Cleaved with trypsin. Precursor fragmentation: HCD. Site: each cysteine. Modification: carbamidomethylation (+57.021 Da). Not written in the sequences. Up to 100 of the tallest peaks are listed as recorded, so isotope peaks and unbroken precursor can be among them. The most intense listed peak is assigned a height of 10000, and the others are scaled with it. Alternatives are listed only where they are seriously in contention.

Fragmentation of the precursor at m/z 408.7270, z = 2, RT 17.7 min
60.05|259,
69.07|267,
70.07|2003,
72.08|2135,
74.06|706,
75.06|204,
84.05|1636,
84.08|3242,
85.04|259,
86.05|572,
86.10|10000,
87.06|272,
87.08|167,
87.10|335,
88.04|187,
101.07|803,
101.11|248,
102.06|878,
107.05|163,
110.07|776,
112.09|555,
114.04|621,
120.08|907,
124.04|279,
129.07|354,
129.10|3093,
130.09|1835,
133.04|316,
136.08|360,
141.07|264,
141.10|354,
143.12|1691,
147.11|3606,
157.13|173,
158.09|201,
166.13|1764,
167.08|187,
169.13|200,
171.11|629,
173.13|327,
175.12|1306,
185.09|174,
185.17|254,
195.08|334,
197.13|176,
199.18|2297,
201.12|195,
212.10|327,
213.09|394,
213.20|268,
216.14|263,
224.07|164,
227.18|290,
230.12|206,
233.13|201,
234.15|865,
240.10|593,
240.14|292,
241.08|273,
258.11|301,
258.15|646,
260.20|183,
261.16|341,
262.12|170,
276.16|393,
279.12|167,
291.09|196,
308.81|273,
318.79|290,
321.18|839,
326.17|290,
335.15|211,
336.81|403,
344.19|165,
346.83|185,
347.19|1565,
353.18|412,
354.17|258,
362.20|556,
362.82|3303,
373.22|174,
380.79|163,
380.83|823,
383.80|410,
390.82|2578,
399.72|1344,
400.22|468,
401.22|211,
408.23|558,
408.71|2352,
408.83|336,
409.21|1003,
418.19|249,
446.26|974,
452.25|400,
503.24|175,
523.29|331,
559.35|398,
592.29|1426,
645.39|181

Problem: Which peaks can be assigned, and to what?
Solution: 72.08 V immonium; 84.05 E-H2O immonium; 84.08 K-NH3 immonium; 86.10 L/I immonium; 87.10 L/I immonium isotope; 101.07 a1; 101.11 K immonium; 102.06 E immonium; 129.10 y1-H2O; 130.09 y1-NH3; 147.11 y1; 230.12 a2; 240.10 b2-H2O; 241.08 b2-NH3; 258.11 b2; 258.15 y2-H2O; 276.16 y2; 347.19 y3; 353.18 b3-H2O; 354.17 b3-NH3; 399.72 p-H2O 2+; 400.22 p-H2O 2+ isotope; 446.26 y4; 452.25 b4-H2O; 523.29 b5-H2O; 559.35 y5

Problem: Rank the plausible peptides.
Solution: QEIVAEK
P(correct): 99%

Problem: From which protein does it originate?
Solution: Coronin-1C (CORO1C, Q9ULV4), residues 206 to 212.